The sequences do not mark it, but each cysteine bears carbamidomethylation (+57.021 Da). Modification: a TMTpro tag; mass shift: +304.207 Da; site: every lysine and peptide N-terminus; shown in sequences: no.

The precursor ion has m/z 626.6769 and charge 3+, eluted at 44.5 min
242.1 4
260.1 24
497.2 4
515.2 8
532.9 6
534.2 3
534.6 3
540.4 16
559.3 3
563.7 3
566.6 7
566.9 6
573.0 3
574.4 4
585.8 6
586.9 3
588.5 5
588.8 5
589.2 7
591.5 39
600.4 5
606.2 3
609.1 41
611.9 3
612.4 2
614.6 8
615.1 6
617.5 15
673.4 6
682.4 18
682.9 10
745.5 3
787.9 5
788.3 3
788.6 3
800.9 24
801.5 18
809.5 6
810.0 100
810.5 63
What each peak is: 260.1 y(3) +PGS; 515.2 y(6) +PGT; 617.5 b(4); 532.9 b(8)²⁺; 682.4 b(11)²⁺ +PTT; 810.0 b(14)²⁺ +PGT; 540.4 b(14)³⁺; 242.1 y(3)-H2O; 497.2 y(6)-H2O; 800.9 b(14)-H2O²⁺
Possible peptides:
1. AAGLPGHRPTTPGTPGS, probability 90%
Monoisotopic mass: 1877.0080 Da
Precursor error: +0.5 ppm
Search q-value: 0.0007
Protein's organism: Streptomyces formicae
Neutral mass: 1877.009 Da
Stretches of unproven order: A1-L4, P5-R8, P9-T11, P12-T14, P15-S17

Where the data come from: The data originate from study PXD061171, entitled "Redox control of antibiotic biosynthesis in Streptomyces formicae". The sample analysed here came from Streptomyces formicae. Recorded for this sample: material: whole-cell biomass; medium: SFM agar; time: 5 days growth. Digest: trypsin. Acquired on Orbitrap Eclipse with CID. Fragments were measured at unit resolution, so match them within 0.5 m/z.